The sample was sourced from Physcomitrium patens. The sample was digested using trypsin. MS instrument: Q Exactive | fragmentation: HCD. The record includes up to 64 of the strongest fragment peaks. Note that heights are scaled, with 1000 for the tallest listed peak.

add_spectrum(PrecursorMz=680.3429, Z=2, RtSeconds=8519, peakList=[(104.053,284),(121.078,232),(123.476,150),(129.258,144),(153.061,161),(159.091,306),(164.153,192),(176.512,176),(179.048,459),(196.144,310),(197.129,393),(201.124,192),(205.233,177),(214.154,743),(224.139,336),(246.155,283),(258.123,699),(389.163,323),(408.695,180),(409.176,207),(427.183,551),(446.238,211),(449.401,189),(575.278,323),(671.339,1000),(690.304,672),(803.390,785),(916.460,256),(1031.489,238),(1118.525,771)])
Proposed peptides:
1. QLSDLLDEAEAR (confidence 99%)
Elemental formula: C56H94N16O23
Theoretical neutral mass: 1358.6678 Da
Bond coverage: 8 of 11
Precursor neutral mass: 1358.671 Da
Matched peaks:
int. LS 201.124
a2 214.154
b2-H2O 224.139
y2 246.155
b4-NH3 427.183
y4 446.238
y5 575.278
parent-H2O^2 671.339
y6 690.304
y7 803.390
y8 916.460
y9 1031.489
y10 1118.525